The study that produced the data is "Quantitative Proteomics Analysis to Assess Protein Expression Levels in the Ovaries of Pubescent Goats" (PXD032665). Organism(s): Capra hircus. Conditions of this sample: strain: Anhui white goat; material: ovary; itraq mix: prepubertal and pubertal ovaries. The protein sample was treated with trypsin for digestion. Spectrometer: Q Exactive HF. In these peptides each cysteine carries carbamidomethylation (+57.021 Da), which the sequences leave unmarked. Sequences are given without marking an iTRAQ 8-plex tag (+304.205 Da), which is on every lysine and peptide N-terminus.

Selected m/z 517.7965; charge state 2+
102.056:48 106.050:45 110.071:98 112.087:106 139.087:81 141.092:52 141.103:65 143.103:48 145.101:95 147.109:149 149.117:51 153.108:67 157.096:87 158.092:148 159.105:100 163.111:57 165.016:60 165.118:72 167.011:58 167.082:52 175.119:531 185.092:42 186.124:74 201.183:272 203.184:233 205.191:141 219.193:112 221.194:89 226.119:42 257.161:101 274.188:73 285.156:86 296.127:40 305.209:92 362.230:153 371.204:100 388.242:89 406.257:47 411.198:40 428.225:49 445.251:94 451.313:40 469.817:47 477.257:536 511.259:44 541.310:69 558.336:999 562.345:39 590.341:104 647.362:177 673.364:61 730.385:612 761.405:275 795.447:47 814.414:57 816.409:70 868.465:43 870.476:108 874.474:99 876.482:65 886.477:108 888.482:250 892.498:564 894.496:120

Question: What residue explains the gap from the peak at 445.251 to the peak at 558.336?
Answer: Here the gap is 113.085, a match for leucine or isoleucine (L/I) with its residue mass of 113.084.

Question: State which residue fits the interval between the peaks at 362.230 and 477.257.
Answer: The peaks are 115.027 apart, matching aspartate (D) with residue mass 115.027.

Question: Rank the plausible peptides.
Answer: GDLGNVR, probability 0.98

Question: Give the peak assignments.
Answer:
  112.087 R-NH3 immonium
  158.092 y_1-NH3
  175.119 y_1
  257.161 y_2-NH3
  274.188 y_2
  285.156 internal-LGN
  305.209 cleaved tag
  362.230 b_1
  371.204 y_3-NH3
  428.225 y_4-NH3
  445.251 y_4
  477.257 b_2
  541.310 y_5-NH3
  558.336 y_5
  562.345 a_3
  590.341 b_3
  647.362 b_4
  673.364 y_6
  761.405 b_5

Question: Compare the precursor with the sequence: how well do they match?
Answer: The calculated m/z comes out at 517.7984, for an error of -3.7 ppm.

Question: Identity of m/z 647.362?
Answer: That peak, m/z 647.362, is b_4: the first 4 residues (GDLG), charge 1+.

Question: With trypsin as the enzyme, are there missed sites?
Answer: None.

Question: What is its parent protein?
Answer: Superoxide dismutase [Cu-Zn] (A0A8C2RFG9), residues 183 to 189; it is shared, with other genes numbering 3.